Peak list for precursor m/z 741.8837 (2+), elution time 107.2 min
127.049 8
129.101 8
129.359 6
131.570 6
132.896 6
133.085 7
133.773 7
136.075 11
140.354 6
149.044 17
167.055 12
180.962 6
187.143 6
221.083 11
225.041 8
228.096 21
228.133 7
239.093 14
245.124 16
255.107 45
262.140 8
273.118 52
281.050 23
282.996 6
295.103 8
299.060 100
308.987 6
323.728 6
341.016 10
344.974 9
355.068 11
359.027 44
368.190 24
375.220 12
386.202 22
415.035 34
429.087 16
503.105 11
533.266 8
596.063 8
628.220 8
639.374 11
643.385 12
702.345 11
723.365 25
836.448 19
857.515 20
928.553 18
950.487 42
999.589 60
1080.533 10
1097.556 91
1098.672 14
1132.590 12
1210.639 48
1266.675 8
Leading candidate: [Carbamidomethyl]-NTLFNLSNFLDK (confidence 70%)
Neutral mass: 1481.753 Da
Peak identities: 129.101 y1-H2O | 245.124 a2 | 255.107 b2-H2O | 262.140 y2 | 273.118 b2 | 368.190 b3-H2O | 375.220 y3 | 386.202 b3 | 533.266 b4 | 723.365 y6 | 836.448 y7 | 950.487 y8 | 1080.533 y9-NH3 | 1097.556 y9 | 1210.639 y10

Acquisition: The sample comes from Homo sapiens. The sample was digested using trypsin. The spectra come from Orbitrap Fusion Lumos, and fragmentation was by HCD.